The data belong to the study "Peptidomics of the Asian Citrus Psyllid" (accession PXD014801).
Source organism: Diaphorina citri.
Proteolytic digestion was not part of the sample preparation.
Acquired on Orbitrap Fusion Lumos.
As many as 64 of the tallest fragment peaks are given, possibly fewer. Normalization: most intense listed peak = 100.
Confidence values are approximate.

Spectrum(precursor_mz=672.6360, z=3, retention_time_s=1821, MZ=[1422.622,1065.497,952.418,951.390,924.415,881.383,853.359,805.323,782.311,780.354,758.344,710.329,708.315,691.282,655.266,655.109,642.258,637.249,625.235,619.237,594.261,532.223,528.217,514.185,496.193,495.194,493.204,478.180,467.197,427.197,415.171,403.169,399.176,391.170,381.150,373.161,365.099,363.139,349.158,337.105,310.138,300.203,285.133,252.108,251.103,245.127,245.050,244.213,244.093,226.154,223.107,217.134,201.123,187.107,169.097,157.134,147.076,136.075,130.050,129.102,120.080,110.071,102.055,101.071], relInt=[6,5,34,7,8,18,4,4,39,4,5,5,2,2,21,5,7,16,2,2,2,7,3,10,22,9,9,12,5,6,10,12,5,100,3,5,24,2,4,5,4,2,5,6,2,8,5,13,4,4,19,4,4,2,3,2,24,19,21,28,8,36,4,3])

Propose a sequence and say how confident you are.
* SYMREDVALNENHFYQ, almost certain, 99%

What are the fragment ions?
101.071 imm Q | 102.055 imm E | 110.071 imm H | 120.080 imm F | 130.050 y1-NH3 | 136.075 imm Y | 147.076 y1 | 223.107 a2 | 251.103 b2 | 310.138 y2 | 363.139 internal ENH-H2O | 381.150 internal ENH | 399.176 internal NHF | 467.197 y7-H2O^2+ | 495.194 internal NENH | 528.217 internal ENHF | 594.261 y4 | 691.282 y5-NH3 | 708.315 y5 | 780.354 b13^2+ | 782.311 b6 | 881.383 b7 | 951.390 y7 | 952.418 b8 | 1065.497 b9 | 1422.622 b12

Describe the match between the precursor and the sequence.
By calculation the m/z is 672.6354, which means an error of +0.9 ppm.

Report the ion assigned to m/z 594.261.
Peak at m/z 594.261, assigned y4: the last 4 residues (HFYQ), charge 1+.

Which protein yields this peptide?
Allergen Cr-PI (LOC103514781, A0A1S4EI64), residues 221 to 236.